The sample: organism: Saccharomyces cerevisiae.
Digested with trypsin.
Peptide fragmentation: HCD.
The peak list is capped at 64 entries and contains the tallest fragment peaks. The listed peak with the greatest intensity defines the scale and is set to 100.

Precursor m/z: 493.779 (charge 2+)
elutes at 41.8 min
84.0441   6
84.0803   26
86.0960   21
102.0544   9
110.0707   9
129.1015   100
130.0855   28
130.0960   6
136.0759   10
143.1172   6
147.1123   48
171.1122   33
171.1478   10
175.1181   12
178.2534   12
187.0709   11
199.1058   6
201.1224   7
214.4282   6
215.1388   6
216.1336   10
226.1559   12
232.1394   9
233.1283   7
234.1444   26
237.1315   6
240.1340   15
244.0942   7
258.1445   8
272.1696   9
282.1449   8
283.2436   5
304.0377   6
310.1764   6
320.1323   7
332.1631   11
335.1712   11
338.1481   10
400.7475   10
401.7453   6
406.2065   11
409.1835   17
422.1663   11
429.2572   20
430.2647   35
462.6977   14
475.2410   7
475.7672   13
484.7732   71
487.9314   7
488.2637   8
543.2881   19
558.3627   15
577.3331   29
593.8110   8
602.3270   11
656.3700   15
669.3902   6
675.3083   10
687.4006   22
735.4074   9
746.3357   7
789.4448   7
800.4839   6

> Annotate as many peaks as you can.
147.1123 -> y1 | 234.1444 -> y2 | 430.2647 -> y4 | 558.3627 -> y5 | 687.4006 -> y6 | 800.4839 -> y7 | 400.7475 -> y7²⁺ | 429.2572 -> y8²⁺ | 187.0709 -> b2 | 129.1015 -> y1-H2O | 130.0855 -> y1-NH3 | 216.1336 -> y2-H2O | 669.3902 -> y6-H2O | 282.1449 -> b3-H2O | 735.4074 -> b7-H2O | 102.0544 -> a1 | 484.7732 -> precursor-H2O²⁺ | 84.0441 -> Imm-E-H2O | 84.0803 -> Imm-K-NH3 | 86.0960 -> Imm-L/I

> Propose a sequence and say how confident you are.
#1 EGLEKPVSK (prob. 0.99)

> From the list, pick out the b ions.
b2.

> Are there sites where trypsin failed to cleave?
None present.

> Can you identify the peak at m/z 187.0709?
The m/z 187.0709 peak is b2, meaning the first 2 residues (EG), charge 1+.

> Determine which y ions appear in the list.
y1, y2, y4, y5, y6, y7 and y8.